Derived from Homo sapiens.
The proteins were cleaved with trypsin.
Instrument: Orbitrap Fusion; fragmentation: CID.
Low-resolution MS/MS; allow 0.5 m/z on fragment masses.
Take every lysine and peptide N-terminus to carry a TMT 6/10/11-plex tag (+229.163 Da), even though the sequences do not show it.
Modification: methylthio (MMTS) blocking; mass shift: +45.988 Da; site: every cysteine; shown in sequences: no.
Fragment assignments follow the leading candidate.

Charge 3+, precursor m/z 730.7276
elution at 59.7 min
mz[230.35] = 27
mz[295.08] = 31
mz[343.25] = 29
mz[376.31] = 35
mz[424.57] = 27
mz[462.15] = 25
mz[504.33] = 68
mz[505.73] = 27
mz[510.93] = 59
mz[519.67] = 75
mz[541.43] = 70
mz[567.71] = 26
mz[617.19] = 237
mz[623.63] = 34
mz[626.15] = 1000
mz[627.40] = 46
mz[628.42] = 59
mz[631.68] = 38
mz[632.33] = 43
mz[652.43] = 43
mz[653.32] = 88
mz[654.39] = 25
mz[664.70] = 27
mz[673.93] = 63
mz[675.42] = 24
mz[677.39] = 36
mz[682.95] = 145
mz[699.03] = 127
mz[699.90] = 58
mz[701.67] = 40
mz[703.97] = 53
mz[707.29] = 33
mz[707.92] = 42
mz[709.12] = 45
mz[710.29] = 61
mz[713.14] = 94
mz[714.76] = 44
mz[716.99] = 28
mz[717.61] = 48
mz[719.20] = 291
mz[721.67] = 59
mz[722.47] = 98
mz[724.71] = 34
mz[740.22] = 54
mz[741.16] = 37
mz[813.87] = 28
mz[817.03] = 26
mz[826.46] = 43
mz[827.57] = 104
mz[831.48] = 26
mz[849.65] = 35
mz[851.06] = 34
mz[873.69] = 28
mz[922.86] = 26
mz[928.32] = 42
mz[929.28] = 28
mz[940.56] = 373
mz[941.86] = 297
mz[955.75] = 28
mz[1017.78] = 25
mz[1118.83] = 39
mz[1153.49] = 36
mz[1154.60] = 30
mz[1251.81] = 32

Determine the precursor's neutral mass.
First m/z − 1.00728, then × 3: 2189.161 Da.

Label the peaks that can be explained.
ion	m/z
y1 +K	376.31
y2 +Q	504.33
y3 +C	653.32
y5 +SS	827.57
y9	1153.49
y10^2 +P	626.15
y11^2 +N	682.95
b3 +VLV	541.43
b4 +S	628.42
b6 +PT	826.46
b7 +N	940.56
y4-H2O	722.47
y10-NH3^2 or y10-H2O^2	617.19
y3 iso1	654.39
y9 iso1	1154.60

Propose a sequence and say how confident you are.
VLVSPTNPPGATSSCQK
Confidence: 99%
Also possible: none close